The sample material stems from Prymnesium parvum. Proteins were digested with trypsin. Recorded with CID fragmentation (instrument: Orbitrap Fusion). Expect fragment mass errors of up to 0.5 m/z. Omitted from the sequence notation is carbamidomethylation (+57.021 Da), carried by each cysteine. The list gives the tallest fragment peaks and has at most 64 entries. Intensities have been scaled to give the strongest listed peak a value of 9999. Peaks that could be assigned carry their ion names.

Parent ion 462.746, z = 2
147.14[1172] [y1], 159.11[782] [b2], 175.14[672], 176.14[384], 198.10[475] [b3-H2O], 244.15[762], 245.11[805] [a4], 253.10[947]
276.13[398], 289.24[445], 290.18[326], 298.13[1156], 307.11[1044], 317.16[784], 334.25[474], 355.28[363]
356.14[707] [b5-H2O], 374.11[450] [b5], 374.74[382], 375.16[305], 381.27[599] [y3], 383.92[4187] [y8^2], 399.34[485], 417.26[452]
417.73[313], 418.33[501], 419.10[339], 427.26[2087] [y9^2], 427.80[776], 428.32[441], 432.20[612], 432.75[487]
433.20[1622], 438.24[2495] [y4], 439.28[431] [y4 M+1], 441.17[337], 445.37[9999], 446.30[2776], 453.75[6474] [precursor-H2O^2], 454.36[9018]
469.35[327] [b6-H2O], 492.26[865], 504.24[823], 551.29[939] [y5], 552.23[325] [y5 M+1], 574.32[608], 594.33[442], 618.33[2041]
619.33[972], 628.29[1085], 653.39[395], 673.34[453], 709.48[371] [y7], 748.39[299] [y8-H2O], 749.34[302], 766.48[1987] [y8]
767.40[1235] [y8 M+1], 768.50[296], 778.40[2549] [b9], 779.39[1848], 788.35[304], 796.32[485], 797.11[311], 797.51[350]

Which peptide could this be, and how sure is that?
ASGGTLGPHK
Confidence: almost certain, 99%

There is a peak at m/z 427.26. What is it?
Ion: y9^2. m/z: 427.26. Corresponds to the last 9 residues (SGGTLGPHK), charge 2+.

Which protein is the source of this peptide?
EF-hand domain-containing protein (AB1Y20_005069, A0AB34J298), residues 194 to 203.

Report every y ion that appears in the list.
y1, y3, y4, y5, y7, y8 and y9.

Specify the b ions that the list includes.
b2, b5 and b9.